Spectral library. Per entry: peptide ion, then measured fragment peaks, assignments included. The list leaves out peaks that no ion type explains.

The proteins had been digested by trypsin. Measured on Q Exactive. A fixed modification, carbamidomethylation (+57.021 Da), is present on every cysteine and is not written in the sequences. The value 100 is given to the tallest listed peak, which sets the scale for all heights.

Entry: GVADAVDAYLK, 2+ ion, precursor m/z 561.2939
84.081/15 = Imm-K-NH3
86.097/69 = Imm-L/I
129.102/100 = a2
130.086/5 = y1-NH3
136.076/16 = Imm-Y
147.113/6 = y1
157.097/46 = b2
228.135/7 = b3
609.324/5 = y5
708.394/5 = y6
779.433/8 = y7
965.494/20 = y9
Estimated confidence: 99%

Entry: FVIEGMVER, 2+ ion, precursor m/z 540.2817
175.120/24 = y1
201.125/8 = VE-CO internal
215.140/19 = IE-CO internal
219.150/100 = a2
229.119/6 = VE internal
243.135/9 = IE internal
247.145/47 = b2
591.297/60 = y5
720.339/63 = y6
833.420/93 = y7
932.488/9 = y8
Estimated confidence: 99%

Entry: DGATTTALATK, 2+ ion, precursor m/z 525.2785
74.061/11 = Imm-T
84.081/12 = Imm-K-NH3
86.097/58 = Imm-L/I
88.040/9 = a1
129.102/9 = y1-H2O
145.060/22 = a2
147.113/13 = y1
173.056/100 = b2
216.098/33 = a3
244.093/67 = b3
248.160/9 = y2
327.131/7 = b4-H2O
432.280/8 = y4
604.368/22 = y6
705.408/30 = y7
806.462/39 = y8
Estimated confidence: 99%

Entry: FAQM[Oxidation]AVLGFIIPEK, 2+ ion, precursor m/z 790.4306
120.081/17 = Imm-F
129.102/6 = y1-H2O
147.113/9 = y1
191.118/8 = a2
200.102/4 = AQ internal
219.113/6 = b2
227.104/9 = PE internal
276.100/6 = QM[Oxidation] internal
347.174/5 = b3
373.209/100 = y3
486.296/7 = y4
494.204/5 = b4
803.466/23 = y7
916.565/29 = y8
1015.626/7 = y9
Estimated confidence: 99%